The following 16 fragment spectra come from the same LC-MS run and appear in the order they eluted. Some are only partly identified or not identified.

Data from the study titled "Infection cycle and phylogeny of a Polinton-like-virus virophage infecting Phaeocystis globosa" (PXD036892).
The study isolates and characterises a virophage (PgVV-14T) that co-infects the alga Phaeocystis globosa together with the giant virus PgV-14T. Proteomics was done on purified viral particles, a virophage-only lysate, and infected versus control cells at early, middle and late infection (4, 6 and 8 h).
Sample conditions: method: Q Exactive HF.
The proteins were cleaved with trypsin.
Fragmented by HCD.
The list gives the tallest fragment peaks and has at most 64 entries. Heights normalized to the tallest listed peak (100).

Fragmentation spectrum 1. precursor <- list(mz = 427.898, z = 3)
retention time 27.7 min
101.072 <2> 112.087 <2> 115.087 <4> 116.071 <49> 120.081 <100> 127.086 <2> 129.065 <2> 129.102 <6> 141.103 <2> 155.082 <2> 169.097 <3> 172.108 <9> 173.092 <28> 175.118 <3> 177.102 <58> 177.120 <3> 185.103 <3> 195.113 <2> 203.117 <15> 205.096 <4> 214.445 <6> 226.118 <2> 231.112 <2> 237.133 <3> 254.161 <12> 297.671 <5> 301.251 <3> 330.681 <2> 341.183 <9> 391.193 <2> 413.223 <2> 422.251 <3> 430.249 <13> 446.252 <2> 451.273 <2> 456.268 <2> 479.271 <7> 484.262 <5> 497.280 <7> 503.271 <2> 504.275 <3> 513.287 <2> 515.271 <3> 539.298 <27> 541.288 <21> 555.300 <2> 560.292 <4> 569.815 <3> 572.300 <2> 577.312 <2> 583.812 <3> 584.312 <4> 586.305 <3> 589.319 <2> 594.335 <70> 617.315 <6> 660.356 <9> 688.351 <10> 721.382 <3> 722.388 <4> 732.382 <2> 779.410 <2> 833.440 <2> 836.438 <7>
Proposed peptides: {"AFGR(me)GGGAPRPAGP": 0.85}
Formula: C56H88N20O15
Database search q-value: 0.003
Protein: Plectin/eS10 N-terminal domain-containing protein (PANT1444_LOCUS13792, A0A7S0HMZ6)
Neutral mass: 1280.672 Da
Identified fragments: 101.072 = internal-GA-CO, 112.087 = R-NH3 immonium, 116.071 = y1, 120.081 = F immonium, 129.065 = internal-GA, 141.103 = internal-AP-CO, 155.082 = y2-H2O, 169.097 = internal-AP, 173.092 = y2, 177.102 = internal-FG-CO, 205.096 = internal-FG, 226.118 = y3-H2O, 254.161 = internal-PR, 297.671 = y6^2, 341.183 = y4, 422.251 = internal-APRP, 446.252 = b4, 479.271 = internal-PRPAG, 497.280 = y5, 503.271 = b5, 555.300 = b12^2, 560.292 = b6, 577.312 = y6-NH3, 583.812 = b13^2, 584.312 = b13^2 isotope, 589.319 = a7, 594.335 = y6, 617.315 = b7, 660.356 = a8, 688.351 = b8, 722.388 = y8, 779.410 = y9, 836.438 = y10

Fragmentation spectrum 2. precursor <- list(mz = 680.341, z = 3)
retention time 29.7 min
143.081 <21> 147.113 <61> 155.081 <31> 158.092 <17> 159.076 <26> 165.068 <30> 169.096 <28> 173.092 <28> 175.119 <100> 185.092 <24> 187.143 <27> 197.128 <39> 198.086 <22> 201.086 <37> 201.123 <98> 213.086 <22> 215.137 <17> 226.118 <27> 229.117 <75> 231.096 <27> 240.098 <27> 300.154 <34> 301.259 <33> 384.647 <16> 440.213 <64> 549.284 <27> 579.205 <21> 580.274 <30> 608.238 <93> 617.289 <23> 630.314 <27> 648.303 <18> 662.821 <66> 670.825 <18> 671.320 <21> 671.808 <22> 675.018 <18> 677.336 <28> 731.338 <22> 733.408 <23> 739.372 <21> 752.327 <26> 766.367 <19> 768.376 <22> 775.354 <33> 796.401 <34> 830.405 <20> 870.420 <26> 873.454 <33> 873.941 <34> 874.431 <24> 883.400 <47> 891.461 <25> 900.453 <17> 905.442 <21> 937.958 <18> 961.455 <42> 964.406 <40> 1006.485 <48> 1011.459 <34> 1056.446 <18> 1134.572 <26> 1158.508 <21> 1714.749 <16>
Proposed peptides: {"VEAM(ox)NASGKKDTIQTWSR with an M+1 precursor": 0.99}
Formula: C85H140N26O30S
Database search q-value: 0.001
Neutral mass: 2038.001 Da (M+1 peak)
Identified fragments: 158.092 = y1-NH3, 175.119 = y1, 201.123 = a2, 229.117 = b2, 300.154 = b3, 549.284 = y4, 677.336 = y5, 739.372 = y13^2, 796.401 = y14^2, 873.454 = y7-H2O, 874.431 = y7-NH3, 891.461 = y7, 905.442 = y16^2, 961.455 = y17-NH3^2, 1006.485 = y8, 1134.572 = y9

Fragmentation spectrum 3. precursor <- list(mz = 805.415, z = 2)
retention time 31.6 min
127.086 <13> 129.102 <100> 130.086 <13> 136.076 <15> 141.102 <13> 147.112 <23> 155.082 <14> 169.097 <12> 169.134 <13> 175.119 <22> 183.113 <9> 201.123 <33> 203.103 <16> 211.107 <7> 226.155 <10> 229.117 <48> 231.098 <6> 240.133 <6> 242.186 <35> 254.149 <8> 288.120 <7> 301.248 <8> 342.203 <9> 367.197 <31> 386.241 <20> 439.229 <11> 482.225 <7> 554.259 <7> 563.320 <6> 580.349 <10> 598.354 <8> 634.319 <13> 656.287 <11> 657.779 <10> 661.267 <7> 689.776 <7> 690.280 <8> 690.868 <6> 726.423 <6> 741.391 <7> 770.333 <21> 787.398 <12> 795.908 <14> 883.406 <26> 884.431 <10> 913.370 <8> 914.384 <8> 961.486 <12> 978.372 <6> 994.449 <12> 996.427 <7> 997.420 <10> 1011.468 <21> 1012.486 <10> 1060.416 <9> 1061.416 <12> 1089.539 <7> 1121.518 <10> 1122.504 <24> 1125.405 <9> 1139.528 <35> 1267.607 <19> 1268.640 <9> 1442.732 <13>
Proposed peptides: {"EVLKQQLNSSDGYK with an M+1 precursor": 0.99}
Formula: C69H113N19O25
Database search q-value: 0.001
Protein: Small ribosomal subunit protein uS14c (rps14, R9ZSD4)
Neutral mass: 1608.815 Da (M+1 peak)
Identified fragments: 129.102 = y1-H2O, 130.086 = y1-NH3, 136.076 = Y immonium, 147.112 = y1, 201.123 = a2, 211.107 = b2-H2O, 229.117 = b2, 242.186 = internal-LK, 342.203 = b3, 367.197 = y3, 482.225 = y4, 580.349 = b5-H2O, 598.354 = b5, 634.319 = y11^2, 656.287 = y6, 690.868 = y12^2, 726.423 = b6, 770.333 = y7, 795.908 = parent-H2O^2, 883.406 = y8, 994.449 = y9-NH3, 1011.468 = y9, 1121.518 = y10-H2O, 1122.504 = y10-NH3, 1139.528 = y10, 1267.607 = y11

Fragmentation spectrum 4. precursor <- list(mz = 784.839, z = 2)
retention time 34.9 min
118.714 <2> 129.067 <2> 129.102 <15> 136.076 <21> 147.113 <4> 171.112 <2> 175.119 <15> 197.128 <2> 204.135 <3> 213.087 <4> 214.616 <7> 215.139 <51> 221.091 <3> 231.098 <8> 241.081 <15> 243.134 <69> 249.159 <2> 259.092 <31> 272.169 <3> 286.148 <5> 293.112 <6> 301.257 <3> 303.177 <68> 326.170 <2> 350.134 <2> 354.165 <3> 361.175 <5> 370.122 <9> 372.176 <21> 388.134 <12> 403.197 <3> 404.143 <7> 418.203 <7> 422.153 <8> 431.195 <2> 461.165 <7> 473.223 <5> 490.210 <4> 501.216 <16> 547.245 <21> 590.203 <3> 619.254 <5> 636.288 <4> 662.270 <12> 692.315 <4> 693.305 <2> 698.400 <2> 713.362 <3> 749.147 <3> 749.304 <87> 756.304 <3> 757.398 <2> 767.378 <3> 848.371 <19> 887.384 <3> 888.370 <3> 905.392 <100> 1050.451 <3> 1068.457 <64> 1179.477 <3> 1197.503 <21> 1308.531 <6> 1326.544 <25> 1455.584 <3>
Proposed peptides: no confident match
Neutral mass: 1567.663 Da

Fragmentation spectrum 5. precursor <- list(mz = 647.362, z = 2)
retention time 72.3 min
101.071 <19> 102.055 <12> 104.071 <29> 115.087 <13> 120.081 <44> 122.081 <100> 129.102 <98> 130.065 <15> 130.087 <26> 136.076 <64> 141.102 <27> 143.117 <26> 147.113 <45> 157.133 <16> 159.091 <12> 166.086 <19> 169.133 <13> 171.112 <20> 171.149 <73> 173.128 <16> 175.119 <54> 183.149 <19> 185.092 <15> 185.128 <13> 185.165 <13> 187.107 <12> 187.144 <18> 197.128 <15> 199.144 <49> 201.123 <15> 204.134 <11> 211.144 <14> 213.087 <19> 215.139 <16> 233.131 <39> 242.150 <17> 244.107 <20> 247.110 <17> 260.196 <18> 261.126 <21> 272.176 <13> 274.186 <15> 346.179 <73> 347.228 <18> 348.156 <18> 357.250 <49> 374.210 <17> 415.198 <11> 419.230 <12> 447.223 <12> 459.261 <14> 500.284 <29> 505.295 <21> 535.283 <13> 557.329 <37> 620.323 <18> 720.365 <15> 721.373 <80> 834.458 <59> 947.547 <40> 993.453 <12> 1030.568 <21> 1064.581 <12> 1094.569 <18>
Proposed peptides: {"VVM(ox)LLTDSASIK with an M+1 precursor": 0.99}
Formula: C56H101N13O19S
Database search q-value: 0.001
Protein: Lysine--tRNA ligase (PANT1444_LOCUS15508, A0A7S0F4F7)
Neutral mass: 1292.709 Da (M+1 peak)
Identified fragments: 129.102 = y1-H2O, 130.087 = y1-NH3, 147.113 = y1, 171.149 = a2, 199.144 = b2, 260.196 = y2, 346.179 = b3, 347.228 = y3, 374.210 = internal-M(ox)LL, 459.261 = b4, 505.295 = y5, 620.323 = y6, 721.373 = y7, 834.458 = y8, 947.547 = y9, 1094.569 = y10

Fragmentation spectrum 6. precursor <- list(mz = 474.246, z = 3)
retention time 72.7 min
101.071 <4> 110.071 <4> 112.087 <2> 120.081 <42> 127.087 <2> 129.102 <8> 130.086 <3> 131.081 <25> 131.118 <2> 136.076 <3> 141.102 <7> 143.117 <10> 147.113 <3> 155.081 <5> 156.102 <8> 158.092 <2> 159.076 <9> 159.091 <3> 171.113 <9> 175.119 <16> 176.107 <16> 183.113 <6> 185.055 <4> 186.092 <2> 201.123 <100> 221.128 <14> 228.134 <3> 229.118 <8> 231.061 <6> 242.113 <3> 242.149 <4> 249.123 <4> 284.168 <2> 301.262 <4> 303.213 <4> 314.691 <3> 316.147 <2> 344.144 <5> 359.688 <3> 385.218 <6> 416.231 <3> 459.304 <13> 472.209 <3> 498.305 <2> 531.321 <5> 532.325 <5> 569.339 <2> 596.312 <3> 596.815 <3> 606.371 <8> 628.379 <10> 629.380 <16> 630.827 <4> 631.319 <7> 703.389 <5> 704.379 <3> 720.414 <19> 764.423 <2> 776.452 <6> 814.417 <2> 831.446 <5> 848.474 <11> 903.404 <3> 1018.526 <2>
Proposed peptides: {"DIDDIQNFGVKR with an M+1 precursor": 0.99}
Formula: C61H98N18O21
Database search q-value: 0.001
Neutral mass: 1419.716 Da (M+1 peak)
Identified fragments: 101.071 = Q immonium, 112.087 = R-NH3 immonium, 120.081 = F immonium, 158.092 = y1-NH3, 175.119 = y1, 201.123 = a2, 229.118 = b2, 231.061 = internal-DD, 242.149 = internal-IQ, 303.213 = y2, 316.147 = a3, 344.144 = b3, 416.231 = y7-NH3^2, 459.304 = y4, 596.312 = y10^2, 596.815 = y10^2 isotope, 606.371 = y5, 703.389 = y6-NH3, 720.414 = y6, 831.446 = y7-NH3, 848.474 = y7

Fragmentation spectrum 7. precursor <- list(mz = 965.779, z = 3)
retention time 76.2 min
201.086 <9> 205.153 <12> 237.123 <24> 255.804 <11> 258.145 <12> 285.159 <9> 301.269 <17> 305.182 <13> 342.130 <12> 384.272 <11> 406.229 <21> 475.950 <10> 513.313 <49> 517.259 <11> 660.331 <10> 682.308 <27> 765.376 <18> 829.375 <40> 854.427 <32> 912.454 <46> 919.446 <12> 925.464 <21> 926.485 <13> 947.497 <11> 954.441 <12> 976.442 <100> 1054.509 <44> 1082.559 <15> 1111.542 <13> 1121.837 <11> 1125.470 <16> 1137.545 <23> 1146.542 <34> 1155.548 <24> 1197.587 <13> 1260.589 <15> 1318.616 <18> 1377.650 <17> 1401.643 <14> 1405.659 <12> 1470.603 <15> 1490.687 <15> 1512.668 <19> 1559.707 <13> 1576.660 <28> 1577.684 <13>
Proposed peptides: {"RKVEPEDAETYSNDNGIFFM(ox)ETSAK with an M+1 precursor": 0.98}
Formula: C124H188N32O46S
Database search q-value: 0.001
Protein: Uncharacterized protein (PANT1444_LOCUS11823, A0A7S0EQE2)
Neutral mass: 2894.315 Da (M+1 peak)
Identified fragments: 201.086 = internal-AE, 305.182 = y3, 342.130 = internal-PED, 384.272 = b3, 406.229 = y4, 513.313 = b4, 517.259 = y5-H2O, 682.308 = y6, 765.376 = y7-CH4SO, 829.375 = y7, 854.427 = b7, 925.464 = b8, 976.442 = y8, 1054.509 = b9, 1137.545 = b10-H2O, 1146.542 = y10, 1155.548 = b10, 1260.589 = y11, 1318.616 = b11, 1405.659 = b12

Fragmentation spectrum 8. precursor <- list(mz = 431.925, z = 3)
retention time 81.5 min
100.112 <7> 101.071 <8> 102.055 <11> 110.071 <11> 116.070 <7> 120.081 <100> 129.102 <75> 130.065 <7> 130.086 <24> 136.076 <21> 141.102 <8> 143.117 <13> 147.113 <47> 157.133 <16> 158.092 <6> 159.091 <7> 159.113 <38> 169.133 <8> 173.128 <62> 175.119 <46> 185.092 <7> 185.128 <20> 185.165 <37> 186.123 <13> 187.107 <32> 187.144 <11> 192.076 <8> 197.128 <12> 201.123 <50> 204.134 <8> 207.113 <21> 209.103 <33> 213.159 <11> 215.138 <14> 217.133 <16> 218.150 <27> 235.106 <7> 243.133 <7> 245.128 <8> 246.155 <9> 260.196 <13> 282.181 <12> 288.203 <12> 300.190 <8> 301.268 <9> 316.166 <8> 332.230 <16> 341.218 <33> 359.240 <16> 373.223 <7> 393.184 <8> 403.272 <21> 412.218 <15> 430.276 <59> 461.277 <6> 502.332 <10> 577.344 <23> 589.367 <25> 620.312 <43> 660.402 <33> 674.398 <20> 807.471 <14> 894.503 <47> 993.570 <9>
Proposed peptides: {"VSLVSFASVAGKK with an M+1 precursor": 0.99}
Formula: C59H101N15O17
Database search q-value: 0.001
Protein: Uncharacterized protein (PANT1444_LOCUS8815, A0A7S0EL18)
Neutral mass: 1292.753 Da (M+1 peak)
Identified fragments: 120.081 = F immonium, 129.102 = y1-H2O, 130.086 = y1-NH3, 147.113 = y1, 159.113 = a2, 187.107 = b2, 282.181 = b3-H2O, 300.190 = b3, 332.230 = y3, 502.332 = y5, 589.367 = y6, 660.402 = y7, 807.471 = y8, 894.503 = y9, 993.570 = y10

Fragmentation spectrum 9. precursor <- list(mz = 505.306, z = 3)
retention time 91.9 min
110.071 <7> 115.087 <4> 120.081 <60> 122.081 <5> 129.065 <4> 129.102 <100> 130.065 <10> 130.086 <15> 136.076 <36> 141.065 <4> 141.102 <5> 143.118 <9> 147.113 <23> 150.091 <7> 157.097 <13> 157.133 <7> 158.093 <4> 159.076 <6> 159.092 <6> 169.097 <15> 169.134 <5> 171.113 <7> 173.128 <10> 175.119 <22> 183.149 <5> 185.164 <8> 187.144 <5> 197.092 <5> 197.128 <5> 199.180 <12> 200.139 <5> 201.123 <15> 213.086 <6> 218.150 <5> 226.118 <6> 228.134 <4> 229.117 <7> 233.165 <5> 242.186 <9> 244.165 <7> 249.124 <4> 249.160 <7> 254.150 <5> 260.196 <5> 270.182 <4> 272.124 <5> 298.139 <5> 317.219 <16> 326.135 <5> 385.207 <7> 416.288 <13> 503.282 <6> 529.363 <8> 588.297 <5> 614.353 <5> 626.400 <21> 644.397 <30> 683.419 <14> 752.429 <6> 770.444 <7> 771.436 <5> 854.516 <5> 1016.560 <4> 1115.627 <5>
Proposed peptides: {"GVIKVGDTVDIVGLK with an M+1 precursor": 0.99}
Formula: C68H121N17O21
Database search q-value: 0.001
Protein: Elongation factor Tu, chloroplastic (tufA, A0A891ZN32)
Neutral mass: 1512.896 Da (M+1 peak)
Identified fragments: 129.102 = a2, 130.086 = y1-NH3, 143.118 = internal-GL-CO, 147.113 = y1, 157.097 = b2, 171.113 = internal-GL, 173.128 = internal-TV-CO, 201.123 = internal-TV, 229.117 = internal-DI, 242.186 = a3, 260.196 = y2, 270.182 = b3, 272.124 = internal-VGD, 317.219 = y3, 385.207 = internal-DIVG, 416.288 = y4, 529.363 = y5, 644.397 = y6, 752.429 = b8-H2O, 770.444 = b8, 1016.560 = y10, 1115.627 = y11

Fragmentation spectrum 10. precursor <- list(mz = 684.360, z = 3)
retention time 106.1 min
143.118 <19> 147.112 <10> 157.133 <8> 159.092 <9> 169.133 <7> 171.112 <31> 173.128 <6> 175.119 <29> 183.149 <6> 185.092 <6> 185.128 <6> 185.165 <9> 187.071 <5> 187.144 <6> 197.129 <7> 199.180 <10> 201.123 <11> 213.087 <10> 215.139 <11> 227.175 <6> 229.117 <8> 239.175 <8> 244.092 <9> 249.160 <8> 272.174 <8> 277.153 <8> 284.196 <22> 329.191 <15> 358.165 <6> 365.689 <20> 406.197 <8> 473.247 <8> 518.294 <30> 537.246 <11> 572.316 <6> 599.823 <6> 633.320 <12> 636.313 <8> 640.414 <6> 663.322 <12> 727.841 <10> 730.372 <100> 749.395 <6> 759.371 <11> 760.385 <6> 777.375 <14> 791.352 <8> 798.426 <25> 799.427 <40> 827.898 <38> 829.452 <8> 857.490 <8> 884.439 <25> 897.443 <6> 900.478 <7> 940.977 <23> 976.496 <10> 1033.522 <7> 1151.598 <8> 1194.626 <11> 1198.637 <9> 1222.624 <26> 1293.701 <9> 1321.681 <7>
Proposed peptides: {"VALLTVEGTGTSAVPDLTER, carrying a sodium ion in place of a proton (+21.982 Da) at an undetermined site": 0.90}
Neutral mass: 2050.058 Da
Identified fragments: 143.118 = a2, 157.133 = internal-AL-CO, 169.133 = internal-VP-CO, 171.112 = b2, 173.128 = internal-TV-CO, 175.119 = y1, 185.092 = internal-PD-CO, 185.128 = internal-AL, 187.144 = internal-LT-CO, 197.129 = internal-VP, 199.180 = internal-LL-CO, 201.123 = internal-TV, 213.087 = internal-PD, 215.139 = internal-LT, 227.175 = internal-LL, 229.117 = internal-DL, 284.196 = b3, 365.689 = y6^2, 518.294 = y4, 633.320 = y5, 727.841 = y14^2, 730.372 = y6, 777.375 = y15^2, 827.898 = y16^2, 884.439 = y17^2, 900.478 = y8, 940.977 = y18^2, 976.496 = y19^2, 1151.598 = b12, 1194.626 = a13, 1222.624 = b13, 1293.701 = a14, 1321.681 = b14

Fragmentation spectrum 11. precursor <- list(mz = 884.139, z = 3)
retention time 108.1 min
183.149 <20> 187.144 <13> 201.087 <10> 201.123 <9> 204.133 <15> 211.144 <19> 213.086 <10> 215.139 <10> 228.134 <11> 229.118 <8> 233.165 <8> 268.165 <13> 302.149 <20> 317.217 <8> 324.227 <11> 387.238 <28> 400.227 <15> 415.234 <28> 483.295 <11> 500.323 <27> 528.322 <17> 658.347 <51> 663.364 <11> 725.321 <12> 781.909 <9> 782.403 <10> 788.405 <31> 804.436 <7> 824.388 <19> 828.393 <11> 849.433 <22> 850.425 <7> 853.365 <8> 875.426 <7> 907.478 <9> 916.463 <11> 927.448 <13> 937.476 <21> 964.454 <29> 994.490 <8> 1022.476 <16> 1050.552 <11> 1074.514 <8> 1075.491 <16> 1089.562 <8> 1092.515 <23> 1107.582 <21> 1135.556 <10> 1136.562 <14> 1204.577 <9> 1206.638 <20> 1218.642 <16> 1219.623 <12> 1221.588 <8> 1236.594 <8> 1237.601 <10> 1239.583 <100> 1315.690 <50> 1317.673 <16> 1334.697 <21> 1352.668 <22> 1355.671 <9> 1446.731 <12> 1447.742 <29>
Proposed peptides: {"IDSQSGHVILGVQPPDVYQQVIEK with an M+1 precursor": 0.90}
Formula: C118H189N31O38
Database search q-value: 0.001
Protein: PCI domain-containing protein (PANT1444_LOCUS16650, A0A7S0HRL9)
Neutral mass: 2649.395 Da (M+1 peak)
Identified fragments: 201.123 = a2, 229.118 = b2, 658.347 = y11^2, 725.321 = b7, 824.388 = b8, 907.478 = y7, 937.476 = b9, 1050.552 = b10, 1089.562 = b11-H2O, 1107.582 = b11, 1206.638 = b12, 1218.642 = y10, 1315.690 = y11, 1317.673 = b13-NH3, 1334.697 = b13

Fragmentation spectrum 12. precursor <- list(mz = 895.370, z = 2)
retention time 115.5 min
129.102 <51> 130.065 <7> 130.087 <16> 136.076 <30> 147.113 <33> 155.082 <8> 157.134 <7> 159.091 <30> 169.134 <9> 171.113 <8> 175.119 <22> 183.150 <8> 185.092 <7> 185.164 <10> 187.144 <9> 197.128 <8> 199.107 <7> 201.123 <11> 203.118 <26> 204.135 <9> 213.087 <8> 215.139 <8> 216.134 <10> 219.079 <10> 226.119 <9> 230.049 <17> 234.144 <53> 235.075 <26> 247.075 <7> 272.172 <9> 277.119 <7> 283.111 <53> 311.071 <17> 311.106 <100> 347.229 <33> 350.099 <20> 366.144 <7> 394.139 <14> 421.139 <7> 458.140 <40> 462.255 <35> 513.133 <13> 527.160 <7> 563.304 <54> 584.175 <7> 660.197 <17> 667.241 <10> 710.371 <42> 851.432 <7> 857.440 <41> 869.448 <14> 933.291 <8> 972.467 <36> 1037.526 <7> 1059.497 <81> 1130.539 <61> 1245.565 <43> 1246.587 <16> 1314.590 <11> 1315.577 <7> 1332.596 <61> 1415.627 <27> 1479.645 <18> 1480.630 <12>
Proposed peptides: {"FM(diox)M(ox)SDASDFFTDLSK": 0.90}
Formula: C77H112N16O29S2
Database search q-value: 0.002
Protein: Uncharacterized protein (PANT1444_LOCUS8361, A0A7S0HLR3)
Neutral mass: 1788.725 Da
Identified fragments: 129.102 = y1-H2O, 130.087 = y1-NH3, 147.113 = y1, 201.123 = internal-LS, 216.134 = y2-H2O, 234.144 = y2, 235.075 = internal-M(ox)S, 283.111 = a2, 311.071 = internal-M(diox)M(ox), 311.106 = b2, 347.229 = y3, 350.099 = internal-M(ox)SD, 421.139 = internal-M(ox)SDA, 458.140 = b3, 462.255 = y4, 513.133 = internal-M(diox)M(ox)SD, 527.160 = b4-H2O, 563.304 = y5, 660.197 = b5, 667.241 = b6-CH4SO, 710.371 = y6, 857.440 = y7, 933.291 = b8, 972.467 = y8, 1059.497 = y9, 1130.539 = y10, 1245.565 = y11, 1314.590 = y12-H2O, 1315.577 = y12-NH3, 1332.596 = y12, 1415.627 = y13-CH4SO

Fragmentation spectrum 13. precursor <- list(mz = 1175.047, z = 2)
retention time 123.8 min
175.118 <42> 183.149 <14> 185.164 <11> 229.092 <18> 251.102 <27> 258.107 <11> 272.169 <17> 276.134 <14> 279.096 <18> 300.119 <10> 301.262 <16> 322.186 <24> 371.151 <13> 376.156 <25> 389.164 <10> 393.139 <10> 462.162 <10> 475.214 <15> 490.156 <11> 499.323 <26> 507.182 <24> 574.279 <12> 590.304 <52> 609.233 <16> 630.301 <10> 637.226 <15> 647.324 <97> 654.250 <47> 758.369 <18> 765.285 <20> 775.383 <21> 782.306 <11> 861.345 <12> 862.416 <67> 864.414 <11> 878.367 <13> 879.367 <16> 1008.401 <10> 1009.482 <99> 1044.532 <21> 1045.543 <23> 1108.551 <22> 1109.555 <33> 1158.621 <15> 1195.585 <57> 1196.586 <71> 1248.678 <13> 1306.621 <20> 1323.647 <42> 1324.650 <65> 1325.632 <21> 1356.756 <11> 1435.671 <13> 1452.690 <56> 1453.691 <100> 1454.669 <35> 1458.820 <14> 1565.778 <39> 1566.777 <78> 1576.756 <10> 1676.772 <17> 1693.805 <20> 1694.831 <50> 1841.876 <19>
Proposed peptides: {"DYNNFELEQSVFSQGPGNFR with an M+1 precursor": 0.90}
Formula: C104H146N28O35
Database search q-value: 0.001
Protein: Uncharacterized protein (PANT1444_LOCUS6534, A0A7S0EF01)
Neutral mass: 2348.079 Da (M+1 peak)
Identified fragments: 175.118 = y1, 229.092 = internal-NN, 251.102 = a2, 258.107 = internal-EQ, 279.096 = b2, 322.186 = y2, 393.139 = b3, 490.156 = b4-NH3, 507.182 = b4, 590.304 = y5, 630.301 = y6-NH3, 637.226 = b5-NH3, 647.324 = y6, 654.250 = b5, 765.285 = b6-H2O, 775.383 = y7, 862.416 = y8, 878.367 = b7-H2O, 879.367 = b7-H2O isotope, 1008.401 = b8-NH3, 1009.482 = y9, 1108.551 = y10, 1109.555 = y10 isotope, 1195.585 = y11, 1196.586 = y11 isotope, 1306.621 = y12-NH3, 1323.647 = y12, 1324.650 = y12 isotope, 1452.690 = y13, 1453.691 = y13 isotope, 1565.778 = y14, 1566.777 = y14 isotope, 1841.876 = y16

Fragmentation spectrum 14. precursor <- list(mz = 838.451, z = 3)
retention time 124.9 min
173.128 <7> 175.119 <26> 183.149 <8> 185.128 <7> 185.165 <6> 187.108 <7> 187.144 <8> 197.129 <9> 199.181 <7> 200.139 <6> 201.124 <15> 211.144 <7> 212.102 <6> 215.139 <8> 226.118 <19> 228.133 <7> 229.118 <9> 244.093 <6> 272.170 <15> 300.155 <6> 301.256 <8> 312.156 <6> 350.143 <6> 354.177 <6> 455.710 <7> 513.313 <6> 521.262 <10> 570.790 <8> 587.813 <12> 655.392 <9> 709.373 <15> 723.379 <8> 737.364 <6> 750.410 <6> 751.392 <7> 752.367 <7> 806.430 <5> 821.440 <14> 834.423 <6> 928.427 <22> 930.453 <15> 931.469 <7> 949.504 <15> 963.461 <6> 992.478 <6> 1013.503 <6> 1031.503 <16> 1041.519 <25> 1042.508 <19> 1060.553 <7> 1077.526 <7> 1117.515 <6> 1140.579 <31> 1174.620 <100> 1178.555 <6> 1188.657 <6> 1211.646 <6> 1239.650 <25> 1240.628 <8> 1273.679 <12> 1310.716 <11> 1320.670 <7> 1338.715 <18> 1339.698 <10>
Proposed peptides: {"RDTPWNTGLVVVPQQAAYIVER with an M+1 precursor": 0.90}
Formula: C113H178N32O33
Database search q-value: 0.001
Protein: Band 7 domain-containing protein (PANT1444_LOCUS3344, A0A7S0E4V6)
Neutral mass: 2512.331 Da (M+1 peak)
Identified fragments: 175.119 = y1, 197.129 = internal-VP, 201.124 = internal-VE-CO, 226.118 = internal-PQ, 229.118 = internal-VE, 354.177 = internal-PQQ, 455.710 = b8-H2O^2, 521.262 = b9^2, 570.790 = b10^2, 587.813 = y10^2, 709.373 = b13-H2O^2, 750.410 = y6, 821.440 = y7, 928.427 = b8, 949.504 = y8, 1041.519 = b9, 1060.553 = y9-NH3, 1140.579 = b10, 1174.620 = y10, 1211.646 = a11, 1239.650 = b11, 1273.679 = y11, 1310.716 = a12, 1338.715 = b12

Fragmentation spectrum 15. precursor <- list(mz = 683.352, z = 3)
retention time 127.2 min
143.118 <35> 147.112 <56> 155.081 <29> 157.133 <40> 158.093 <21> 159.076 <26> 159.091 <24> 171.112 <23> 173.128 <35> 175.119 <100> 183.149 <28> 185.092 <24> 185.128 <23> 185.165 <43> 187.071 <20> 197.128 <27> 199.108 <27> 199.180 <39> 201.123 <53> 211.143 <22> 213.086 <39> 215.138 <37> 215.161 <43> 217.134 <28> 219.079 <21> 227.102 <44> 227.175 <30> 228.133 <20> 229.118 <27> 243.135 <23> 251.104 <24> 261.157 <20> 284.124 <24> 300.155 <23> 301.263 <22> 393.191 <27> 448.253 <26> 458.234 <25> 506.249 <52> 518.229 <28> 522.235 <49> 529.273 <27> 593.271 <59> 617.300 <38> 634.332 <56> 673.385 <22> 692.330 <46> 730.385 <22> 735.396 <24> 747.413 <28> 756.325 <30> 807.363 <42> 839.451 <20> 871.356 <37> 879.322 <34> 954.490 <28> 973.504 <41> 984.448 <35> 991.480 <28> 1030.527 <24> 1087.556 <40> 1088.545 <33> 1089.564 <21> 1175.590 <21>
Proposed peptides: {"M(ox)ADALVLAASGGPELWTATR with an M+2 precursor": 0.99}
Formula: C89H144N24O29S
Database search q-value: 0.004
Neutral mass: 2047.034 Da (M+2 peak)
Identified fragments: 155.081 = b2-CH4SO, 158.093 = y1-NH3, 159.091 = W immonium, 175.119 = y1, 219.079 = b2, 284.124 = internal-GPE, 300.155 = internal-DAL, 448.253 = y4, 518.229 = b5, 617.300 = b6, 634.332 = y5, 730.385 = b7, 747.413 = y6, 973.504 = y8, 1030.527 = y9, 1087.556 = y10

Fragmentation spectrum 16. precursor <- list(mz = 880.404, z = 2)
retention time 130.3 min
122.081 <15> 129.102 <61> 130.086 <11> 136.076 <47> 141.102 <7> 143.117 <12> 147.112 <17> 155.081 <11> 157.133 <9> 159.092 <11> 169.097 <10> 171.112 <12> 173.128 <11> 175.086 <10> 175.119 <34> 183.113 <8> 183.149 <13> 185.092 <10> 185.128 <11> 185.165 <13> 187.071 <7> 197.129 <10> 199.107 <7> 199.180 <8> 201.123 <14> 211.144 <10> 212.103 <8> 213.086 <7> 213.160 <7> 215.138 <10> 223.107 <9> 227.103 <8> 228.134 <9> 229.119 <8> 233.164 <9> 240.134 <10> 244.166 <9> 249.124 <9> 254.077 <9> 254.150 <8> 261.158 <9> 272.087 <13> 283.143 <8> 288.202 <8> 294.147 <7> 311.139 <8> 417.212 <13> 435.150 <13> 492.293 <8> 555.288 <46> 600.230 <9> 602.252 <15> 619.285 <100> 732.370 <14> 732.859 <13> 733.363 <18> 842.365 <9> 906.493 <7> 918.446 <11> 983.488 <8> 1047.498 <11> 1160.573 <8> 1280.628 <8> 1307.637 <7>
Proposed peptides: {"N(deam)SSYFIEWIPNNM(ox)K": 0.98}
Formula: C80H114N18O25S
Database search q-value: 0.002
Protein: Tubulin beta chain (PANT1444_LOCUS3371, A0A7S0E3J5)
Neutral mass: 1758.793 Da
Identified fragments: 129.102 = y1-H2O, 130.086 = y1-NH3, 136.076 = Y immonium, 147.112 = y1, 159.092 = W immonium, 272.087 = b3-H2O, 294.147 = y2, 435.150 = b4-H2O, 555.288 = y5-CH4SO, 600.230 = b5, 602.252 = y5-NH3, 619.285 = y5, 732.370 = y6, 918.446 = y7, 983.488 = y8-CH4SO, 1047.498 = y8, 1160.573 = y9, 1307.637 = y10